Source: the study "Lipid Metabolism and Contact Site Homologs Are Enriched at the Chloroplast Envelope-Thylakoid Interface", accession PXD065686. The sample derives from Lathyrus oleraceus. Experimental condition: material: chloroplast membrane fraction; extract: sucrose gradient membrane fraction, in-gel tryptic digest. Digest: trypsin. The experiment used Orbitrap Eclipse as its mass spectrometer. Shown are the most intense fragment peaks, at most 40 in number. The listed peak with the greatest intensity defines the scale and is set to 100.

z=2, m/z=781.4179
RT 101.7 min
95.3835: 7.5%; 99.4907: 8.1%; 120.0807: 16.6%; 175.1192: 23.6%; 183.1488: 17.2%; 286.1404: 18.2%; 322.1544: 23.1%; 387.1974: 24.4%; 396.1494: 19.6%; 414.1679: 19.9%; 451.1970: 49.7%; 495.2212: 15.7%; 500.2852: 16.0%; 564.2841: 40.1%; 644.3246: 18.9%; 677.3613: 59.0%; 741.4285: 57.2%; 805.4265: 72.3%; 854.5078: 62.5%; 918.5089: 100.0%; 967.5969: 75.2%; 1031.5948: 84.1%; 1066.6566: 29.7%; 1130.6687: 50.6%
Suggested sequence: GSTGEVLLQLLEM[+15.9949]R (prob. 99%)
Mods: oxidation on M13
Molecular formula: C66H116N18O23S
Calculated monoisotopic mass: 1560.8181 Da
Intensity explained: 91%
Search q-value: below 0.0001
Protein match: Small ribosomal subunit protein uS4c (rps4, D5MAG9)
Location: 74-87
Organism: Pisum sativum
Order not shown by the fragments: G1-E5
Annotation:
| m/z | ion |
|---|---|
| 918.5089 | y7 |
| 1031.5948 | y8 |
| 967.5969 | y8-CH4SO |
| 805.4265 | y6 |
| 854.5078 | y7-CH4SO |
| 677.3613 | y5 |
| 741.4285 | y6-CH4SO |
| 1130.6687 | y9 |
| 451.1970 | y3 |
| 564.2841 | y4 |
| 1066.6566 | y9-CH4SO |
| 387.1974 | y3-CH4SO |
| 175.1192 | y1 |
| 322.1544 | y2 |
| 414.1679 | b5-H2O |
| 644.3246 | b7 |
| 286.1404 | GEV internal |
| 500.2852 | y4-CH4SO |